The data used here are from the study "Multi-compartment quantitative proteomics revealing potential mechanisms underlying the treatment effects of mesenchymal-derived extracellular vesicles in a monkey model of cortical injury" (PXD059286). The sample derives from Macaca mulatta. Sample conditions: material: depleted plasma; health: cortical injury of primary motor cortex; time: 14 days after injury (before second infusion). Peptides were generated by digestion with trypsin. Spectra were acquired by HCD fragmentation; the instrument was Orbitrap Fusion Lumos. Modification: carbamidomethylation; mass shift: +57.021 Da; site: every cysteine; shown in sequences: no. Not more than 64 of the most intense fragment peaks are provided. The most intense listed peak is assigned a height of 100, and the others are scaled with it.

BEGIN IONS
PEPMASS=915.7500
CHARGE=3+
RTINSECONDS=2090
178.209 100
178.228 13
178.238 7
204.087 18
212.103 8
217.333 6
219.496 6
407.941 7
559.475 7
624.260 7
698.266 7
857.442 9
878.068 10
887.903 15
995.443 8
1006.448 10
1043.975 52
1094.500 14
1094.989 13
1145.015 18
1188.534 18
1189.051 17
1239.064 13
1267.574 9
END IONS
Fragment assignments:
- 1006.448: y8
- 887.903: y16^2
- 995.443: y18^2 +SQ
- 1043.975: y19^2 +P
- 1094.500: y20^2 +T
- 1145.015: y21^2 +T
- 1188.534: y22^2 +S
- 1239.064: y23^2 +T
- 1267.574: y24^2 +G
- 212.103: b2 +NP
Candidates, best first:
* NPGTSTTPSQPNSAGVQDTEMGPCRR (90%)
Modified residues: only the fixed ones
Molecular formula: C108H177N37O43S2
Precursor error: +1.4 ppm
Bonds covered: 9 of 25
Precursor neutral mass: 2744.228 Da